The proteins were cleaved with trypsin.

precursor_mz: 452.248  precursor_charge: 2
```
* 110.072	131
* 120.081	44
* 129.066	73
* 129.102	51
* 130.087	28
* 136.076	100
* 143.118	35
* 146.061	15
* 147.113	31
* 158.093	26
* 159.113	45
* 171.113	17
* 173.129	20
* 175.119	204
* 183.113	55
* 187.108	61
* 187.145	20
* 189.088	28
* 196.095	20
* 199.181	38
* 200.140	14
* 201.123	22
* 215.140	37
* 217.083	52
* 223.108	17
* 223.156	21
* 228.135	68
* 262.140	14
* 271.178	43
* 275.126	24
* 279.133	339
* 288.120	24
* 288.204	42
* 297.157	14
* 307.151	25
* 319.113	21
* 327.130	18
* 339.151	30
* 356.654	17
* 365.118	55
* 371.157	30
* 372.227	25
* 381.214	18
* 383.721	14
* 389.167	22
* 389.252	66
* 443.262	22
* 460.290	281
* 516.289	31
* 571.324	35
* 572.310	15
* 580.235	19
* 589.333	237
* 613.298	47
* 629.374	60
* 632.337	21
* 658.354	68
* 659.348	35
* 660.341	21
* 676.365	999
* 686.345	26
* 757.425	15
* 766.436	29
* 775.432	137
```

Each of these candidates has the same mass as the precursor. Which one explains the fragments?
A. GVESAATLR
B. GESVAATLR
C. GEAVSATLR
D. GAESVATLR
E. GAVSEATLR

Answer: E
Matched b and y ions stand at 4 for A, 4 for B, 4 for C, 6 for D and 9 for E.

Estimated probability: 99%
Assigned peaks:
129.066,b2
143.118,internal AV-CO
158.093,y1-NH3
159.113,internal VS-CO
171.113,internal AV
175.119,y1
187.108,internal VS
187.145,internal TL-CO
189.088,internal SE-CO
200.140,a3
215.140,internal TL
217.083,internal SE
228.135,b3
271.178,y2-NH3
288.120,internal SEA
288.204,y2
297.157,b4-H2O
372.227,y3-NH3
389.167,internal SEAT
389.252,y3
443.262,y4-NH3
460.290,y4
571.324,y5-H2O
572.310,y5-NH3
589.333,y5
658.354,y6-H2O
676.365,y6
757.425,y7-H2O
775.432,y7